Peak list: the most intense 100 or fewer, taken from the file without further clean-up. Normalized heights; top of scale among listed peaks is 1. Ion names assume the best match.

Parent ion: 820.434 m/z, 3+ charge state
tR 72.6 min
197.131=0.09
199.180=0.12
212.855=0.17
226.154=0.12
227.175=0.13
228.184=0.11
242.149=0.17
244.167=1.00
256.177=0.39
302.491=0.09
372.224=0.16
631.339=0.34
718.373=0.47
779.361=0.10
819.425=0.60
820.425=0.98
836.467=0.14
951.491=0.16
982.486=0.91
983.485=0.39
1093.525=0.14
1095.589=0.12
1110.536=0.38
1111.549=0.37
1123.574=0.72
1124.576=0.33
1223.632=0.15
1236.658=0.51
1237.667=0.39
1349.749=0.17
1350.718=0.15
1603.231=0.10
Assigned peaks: 244.167 y2 +PK, 372.224 y4 +GA, 631.339 y7 +GTT, 718.373 y8 +S, 982.486 y10 +YT, 1110.536 y11 +Q, 1223.632 y12 +L, 256.177 b2 +RV, 836.467 b8, 951.491 b9 +D, 1123.574 b11 +TA, 1236.658 b12 +L, 1349.749 b13 +L, 226.154 y2-H2O, 1093.525 y11-NH3, 228.184 a2, 197.131 int VP, 199.180 int LL-CO, 227.175 int LL, 242.149 int LQ, 983.485 y10 isotope, 1111.549 y11 isotope, 1124.576 b11 isotope, 1237.667 b12 isotope
Leading candidate: RVPGPTLDDTALLQYTSGTTGAPK (probable)
Modified residues: none; Theoretical neutral mass: 2458.2704 Da; Explained intensity: 77%; Neutral mass: 2458.280 Da; Residues the ladder does not order: R1-V2, P3-D8, T10-A11, Y15-T16, G18-T20, G21-A22, P23-K24

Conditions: Sample from Microbacterium sp. Digestion protease: trypsin. Data acquired on Q Exactive HF.